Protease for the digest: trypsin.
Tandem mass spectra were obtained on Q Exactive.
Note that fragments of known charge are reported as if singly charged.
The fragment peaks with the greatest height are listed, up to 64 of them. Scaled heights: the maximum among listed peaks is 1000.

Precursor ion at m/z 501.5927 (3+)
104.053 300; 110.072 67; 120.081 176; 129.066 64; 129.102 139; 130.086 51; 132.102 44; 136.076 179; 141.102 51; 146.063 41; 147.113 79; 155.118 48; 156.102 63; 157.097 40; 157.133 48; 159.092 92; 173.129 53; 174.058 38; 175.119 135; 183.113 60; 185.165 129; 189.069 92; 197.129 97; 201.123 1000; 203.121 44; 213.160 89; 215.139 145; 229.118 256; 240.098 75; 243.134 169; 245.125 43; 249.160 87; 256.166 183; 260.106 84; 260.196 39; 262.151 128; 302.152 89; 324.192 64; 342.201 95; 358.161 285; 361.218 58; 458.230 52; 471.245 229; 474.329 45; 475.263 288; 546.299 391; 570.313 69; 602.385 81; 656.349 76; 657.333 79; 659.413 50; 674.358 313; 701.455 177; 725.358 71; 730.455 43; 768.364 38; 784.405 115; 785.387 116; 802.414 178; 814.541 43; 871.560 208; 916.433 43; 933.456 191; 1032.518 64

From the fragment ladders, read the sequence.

Neutral mass 1501.756 Da (precursor m/z 501.5927, 3+).

The y series is read from the C-terminus and starts from water plus a proton (19.018):
y1 175.119: +156.101 = R
y2 262.151: +87.032 = S
y3 361.218: +99.067 = V
y4 475.263: +114.045 = N
y5 546.299: +71.036 = A
y6 674.358: +128.059 = Q
y7 802.414: +128.056 = Q
y8 933.456: +131.042 = M
y9 1032.518: +99.062 = V
Last y ion to whole peptide (MH+): 470.25 = a gap that this step does not resolve

b series, N-terminal end first, starting from the mass of a proton (1.007):
b2 229.118: +228.111 = a gap consistent with D + L/I, or E + V, or M + P
b3 358.161: +129.043 = E
b4 471.245: +113.084 = L/I
b5 570.313: +99.068 = V

From these steps alone: (228.111 Da)ELVMQQANVSR. Read L as L or I.

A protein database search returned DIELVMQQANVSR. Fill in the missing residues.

- DI: calculated 228.111, observed 228.111
Whole peptide: calculated 1501.756 Da, measured 1501.756.

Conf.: confident
Fragment assignments: immonium M = 104.053, y1 = 175.119, int. LV-CO = 185.165, a2 = 201.123, int. LV = 213.160, int. IE-CO = 215.139, b2 = 229.118, int. IE = 243.134, y2-NH3 = 245.125, int. MQ = 260.106, y2 = 262.151, int. ELV-H2O = 324.192, int. ELV = 342.201, b3 = 358.161, y3 = 361.218, b4 = 471.245, y4 = 475.263, y5 = 546.299, b5 = 570.313, y6-H2O = 656.349, y6-NH3 = 657.333, y6 = 674.358, y7-H2O = 784.405, y7-NH3 = 785.387, y7 = 802.414, y8-NH3 = 916.433, y8 = 933.456, y9 = 1032.518